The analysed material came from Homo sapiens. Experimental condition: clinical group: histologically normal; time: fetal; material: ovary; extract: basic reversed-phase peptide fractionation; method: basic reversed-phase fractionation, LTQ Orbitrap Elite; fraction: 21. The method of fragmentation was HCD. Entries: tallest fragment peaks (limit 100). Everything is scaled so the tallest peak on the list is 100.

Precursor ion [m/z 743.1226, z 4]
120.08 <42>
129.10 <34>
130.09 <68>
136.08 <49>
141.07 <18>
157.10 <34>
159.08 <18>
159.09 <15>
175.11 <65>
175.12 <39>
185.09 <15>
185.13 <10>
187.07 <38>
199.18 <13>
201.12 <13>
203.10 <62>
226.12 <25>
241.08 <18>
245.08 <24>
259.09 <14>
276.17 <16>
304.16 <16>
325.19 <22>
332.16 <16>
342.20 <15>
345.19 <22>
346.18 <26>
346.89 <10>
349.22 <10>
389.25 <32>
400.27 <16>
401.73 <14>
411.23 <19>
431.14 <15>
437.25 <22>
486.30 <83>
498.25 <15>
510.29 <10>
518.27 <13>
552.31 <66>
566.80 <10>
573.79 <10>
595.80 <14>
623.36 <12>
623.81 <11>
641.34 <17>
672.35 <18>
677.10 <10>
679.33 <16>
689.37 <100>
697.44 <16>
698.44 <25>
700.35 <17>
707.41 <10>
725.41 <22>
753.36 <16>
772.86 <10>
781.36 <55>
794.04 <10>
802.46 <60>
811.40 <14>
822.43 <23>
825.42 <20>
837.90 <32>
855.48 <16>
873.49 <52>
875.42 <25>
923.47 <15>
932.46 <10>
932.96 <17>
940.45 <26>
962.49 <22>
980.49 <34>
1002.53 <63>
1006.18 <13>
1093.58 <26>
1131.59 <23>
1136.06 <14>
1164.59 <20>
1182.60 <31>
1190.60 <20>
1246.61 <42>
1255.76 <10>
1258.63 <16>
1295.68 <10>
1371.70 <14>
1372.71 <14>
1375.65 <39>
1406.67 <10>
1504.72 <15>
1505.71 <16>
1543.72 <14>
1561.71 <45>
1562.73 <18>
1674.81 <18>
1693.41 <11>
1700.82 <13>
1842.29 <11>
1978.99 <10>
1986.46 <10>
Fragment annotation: 175.12 is y1 | 276.17 is y2 | 389.25 is y3 | 552.31 is y4 | 689.37 is y5 | 345.19 is y5(2+) | 802.46 is y6 | 401.73 is y6(2+) | 873.49 is y7 | 437.25 is y7(2+) | 1002.53 is y8 | 1131.59 is y9 | 1246.61 is y10 | 623.81 is y10(2+) | 1375.65 is y11 | 1561.71 is y13 | 781.36 is y13(2+) | 1674.81 is y14 | 837.90 is y14(2+) | 203.10 is b2 | 700.35 is b6 | 1182.60 is b11 | 1295.68 is b12 | 932.46 is b25(3+) | 672.35 is y5-NH3 | 855.48 is y7-H2O | 679.33 is y11-H2O(2+) | 1543.72 is y13-H2O | 185.09 is b2-H2O | 332.16 is b3-H2O | 1164.59 is b11-H2O | 175.11 is a2 | 141.07 is int SA-H2O | 159.08 is int SA | 185.13 is int AL | 187.07 is int GE | 226.12 is int PQ | 241.08 is int EE-H2O | 245.08 is int ED | 259.09 is int EE | 325.19 is int PQV | 431.14 is int GEED | 498.25 is int FVNH | 120.08 is imm. F | 136.08 is imm. Y
Call: TTFVNHPQVSALLGEEDEEALHYLTR (confidence 99%)
Modifications: none; Calculated mass: 2968.4567 Da; Backbone bonds with an ion: 16 of 25; Source protein: Protein SET (SET, Q01105); Residues: 97-122; Taxon: Homo sapiens